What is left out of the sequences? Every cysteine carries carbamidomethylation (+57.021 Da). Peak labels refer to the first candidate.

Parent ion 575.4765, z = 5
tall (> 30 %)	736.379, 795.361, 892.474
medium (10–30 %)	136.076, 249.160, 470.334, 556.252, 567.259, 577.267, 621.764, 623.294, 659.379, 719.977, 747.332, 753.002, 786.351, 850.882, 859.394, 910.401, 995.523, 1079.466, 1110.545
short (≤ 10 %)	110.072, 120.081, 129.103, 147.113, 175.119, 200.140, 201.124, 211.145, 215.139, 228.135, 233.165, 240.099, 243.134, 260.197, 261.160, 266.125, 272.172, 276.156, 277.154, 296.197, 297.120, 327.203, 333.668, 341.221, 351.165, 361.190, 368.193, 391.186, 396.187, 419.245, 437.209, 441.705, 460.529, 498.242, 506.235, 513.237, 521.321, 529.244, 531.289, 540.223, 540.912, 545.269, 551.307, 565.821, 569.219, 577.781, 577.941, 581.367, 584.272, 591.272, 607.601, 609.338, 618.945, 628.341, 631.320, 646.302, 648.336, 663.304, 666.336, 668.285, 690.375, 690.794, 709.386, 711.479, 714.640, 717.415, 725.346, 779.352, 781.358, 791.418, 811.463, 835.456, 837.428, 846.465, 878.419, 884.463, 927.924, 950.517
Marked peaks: 795.361: y14(2+), 719.977: y19(3+), 753.002: y20(3+), 623.294: internal PLHMGS, 1079.466: y19(2+), 850.882: y15-NH3(2+), 621.764: y11(2+), 249.160: a2, 859.394: y15(2+), 556.252: y10(2+), 786.351: y14-H2O(2+), 136.076: imm(Y), 927.924: y16(2+), 781.358: y6, 228.135: internal IN, 551.307: y4, 276.156: y4(2+), 391.186: y6(2+), 618.945: y16(3+), 175.119: y1, 200.140: internal IN-CO, 666.336: y5, 333.668: y5(2+), 277.154: b2, 341.221: internal IIN, 460.529: y12(3+), 110.072: imm(H), 211.145: internal PL, 327.203: internal NLV, 266.125: internal HQ
Ranked matches:
  YIINLVGDMHQPLHMGSADDDYGRR [99%]
Modified residues: none
Error: +2.7 ppm
Cleavages seen: 13 of 24
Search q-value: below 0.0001
Organism: Toxoplasma gondii
Neutral mass: 2872.346 Da

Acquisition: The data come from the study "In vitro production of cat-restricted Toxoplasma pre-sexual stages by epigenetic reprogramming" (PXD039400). Species in the dataset: Homo sapiens and Toxoplasma gondii RH. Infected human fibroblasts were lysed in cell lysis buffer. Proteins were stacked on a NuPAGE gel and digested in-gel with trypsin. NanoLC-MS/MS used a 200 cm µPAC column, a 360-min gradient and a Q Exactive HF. Sample details: strain: RH AP2XII-1 mAID / AP2XI-2 mAID; material: infected human foreskin fibroblast cells; genotype: AP2XII-1 and AP2XI-2 conditional double knockdown (auxin-inducible degron); treatment: indole-3-acetic acid (AP2 depletion); time: 48 h; medium: DMEM with 10% fetal bovine serum. The digestion used trypsin. The instrument was Q Exactive HF.